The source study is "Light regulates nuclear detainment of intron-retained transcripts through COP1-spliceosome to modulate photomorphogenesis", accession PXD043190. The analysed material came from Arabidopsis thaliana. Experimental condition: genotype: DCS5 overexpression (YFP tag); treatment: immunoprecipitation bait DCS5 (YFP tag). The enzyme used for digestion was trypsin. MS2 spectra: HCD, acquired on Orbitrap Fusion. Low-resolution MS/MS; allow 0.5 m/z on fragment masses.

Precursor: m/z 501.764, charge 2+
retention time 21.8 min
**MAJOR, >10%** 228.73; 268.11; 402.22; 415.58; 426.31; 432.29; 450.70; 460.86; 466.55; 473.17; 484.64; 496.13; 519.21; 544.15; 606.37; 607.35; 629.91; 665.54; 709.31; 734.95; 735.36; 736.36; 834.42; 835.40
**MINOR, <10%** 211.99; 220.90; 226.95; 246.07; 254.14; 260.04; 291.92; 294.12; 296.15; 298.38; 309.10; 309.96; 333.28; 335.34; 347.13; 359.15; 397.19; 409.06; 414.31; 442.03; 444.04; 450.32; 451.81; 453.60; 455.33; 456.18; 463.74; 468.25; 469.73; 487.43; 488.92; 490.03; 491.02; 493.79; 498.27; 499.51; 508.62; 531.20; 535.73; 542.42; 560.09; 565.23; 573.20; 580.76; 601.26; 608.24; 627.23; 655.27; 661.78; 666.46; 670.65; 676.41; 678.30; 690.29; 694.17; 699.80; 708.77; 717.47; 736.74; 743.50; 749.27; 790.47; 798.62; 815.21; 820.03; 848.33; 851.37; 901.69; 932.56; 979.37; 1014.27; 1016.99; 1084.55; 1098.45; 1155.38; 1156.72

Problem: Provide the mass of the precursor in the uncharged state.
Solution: Applying (m/z − 1.00728) × 2 yields 1001.513 Da.

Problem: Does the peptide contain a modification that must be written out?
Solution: No, nothing to report.

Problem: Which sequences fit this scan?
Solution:
1. APVESSGTVR (firm)

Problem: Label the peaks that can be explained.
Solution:
  432.29 y4+
  519.21 y5+ +S
  606.37 y6+ +S
  735.36 y7+ +E
  834.42 y8+ +V
  466.55 y9++ +P
  268.11 b3+ +APV
  397.19 b4+ +E
  414.31 y4-H2O+
  607.35 y6+ isotope
  736.36 y7+ isotope
  835.40 y8+ isotope